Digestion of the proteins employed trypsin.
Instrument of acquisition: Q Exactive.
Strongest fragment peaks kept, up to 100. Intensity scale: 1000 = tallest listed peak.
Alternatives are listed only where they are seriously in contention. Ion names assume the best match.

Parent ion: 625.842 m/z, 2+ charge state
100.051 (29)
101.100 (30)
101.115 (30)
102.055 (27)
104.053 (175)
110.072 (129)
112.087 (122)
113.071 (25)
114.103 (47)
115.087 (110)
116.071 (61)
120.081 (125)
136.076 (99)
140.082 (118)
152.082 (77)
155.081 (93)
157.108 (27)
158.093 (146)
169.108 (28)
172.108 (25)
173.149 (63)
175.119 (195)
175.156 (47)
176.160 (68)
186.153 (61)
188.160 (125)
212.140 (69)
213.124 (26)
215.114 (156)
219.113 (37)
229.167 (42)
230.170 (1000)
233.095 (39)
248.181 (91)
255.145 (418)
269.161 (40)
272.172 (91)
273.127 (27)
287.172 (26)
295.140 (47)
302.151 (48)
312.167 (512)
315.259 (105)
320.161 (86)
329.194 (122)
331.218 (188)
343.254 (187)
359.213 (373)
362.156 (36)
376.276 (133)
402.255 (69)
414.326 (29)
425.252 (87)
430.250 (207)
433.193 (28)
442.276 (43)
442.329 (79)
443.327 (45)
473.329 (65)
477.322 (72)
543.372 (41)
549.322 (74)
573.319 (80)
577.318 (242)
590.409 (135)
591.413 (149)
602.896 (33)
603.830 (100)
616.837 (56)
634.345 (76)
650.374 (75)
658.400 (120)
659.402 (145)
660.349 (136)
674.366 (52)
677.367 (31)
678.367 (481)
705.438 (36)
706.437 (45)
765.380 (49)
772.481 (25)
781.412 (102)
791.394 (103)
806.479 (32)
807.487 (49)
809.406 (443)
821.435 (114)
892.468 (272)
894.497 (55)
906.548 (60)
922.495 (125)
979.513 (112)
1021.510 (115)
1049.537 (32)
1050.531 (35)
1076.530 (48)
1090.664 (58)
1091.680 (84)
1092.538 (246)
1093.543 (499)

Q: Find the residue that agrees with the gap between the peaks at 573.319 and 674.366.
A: Subtraction gives 101.047, which matches the residue mass of threonine (T) (101.048).

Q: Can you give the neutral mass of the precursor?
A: 1249.669 Da, the result of (m/z minus 1.00728) times 2.

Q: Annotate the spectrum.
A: 175.119 = y1 +R; 272.172 = y2 +P; 329.194 = y3 +G; 442.276 = y4 +I; 573.319 = y5 +M; 674.366 = y6 +T; 821.435 = y7 +F; 892.468 = y8 +A; 359.213 = b1 +[+229.1629]-E; 430.250 = b2 +A; 577.318 = b3 +F; 678.367 = b4 +T; 809.406 = b5 +M; 922.495 = b6 +I; 979.513 = b7 +G; 157.108 = y1-H2O; 158.093 = y1-NH3; 255.145 = y2-NH3; 312.167 = y3-NH3; 425.252 = y4-NH3; 660.349 = b4-H2O; 791.394 = b5-H2O; 331.218 = a1; 402.255 = a2; 549.322 = a3; 650.374 = a4; 781.412 = a5; 894.497 = a6; 616.837 = prec-H2O²⁺; 155.081 = int(GP); 219.113 = int(AF); 233.095 = int(TM); 302.151 = int(MIG); 320.161 = int(AFT); 102.055 = imm. E; 104.053 = imm. M; 112.087 = imm. R-NH3; 120.081 = imm. F; 230.170 = whole tag

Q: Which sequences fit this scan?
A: [+229.1629]-EAFTMIGPR
Est. probability: 0.99
Another precursor seems to contribute: [+229.1629]-LVTDLTK[+229.1629], 2+, precursor 624.40. Ions: 376.276 = y1; 477.322 = y2; 543.372 = b3; 590.409 = y3; 658.400 = b4; 705.438 = y4; 806.479 = y5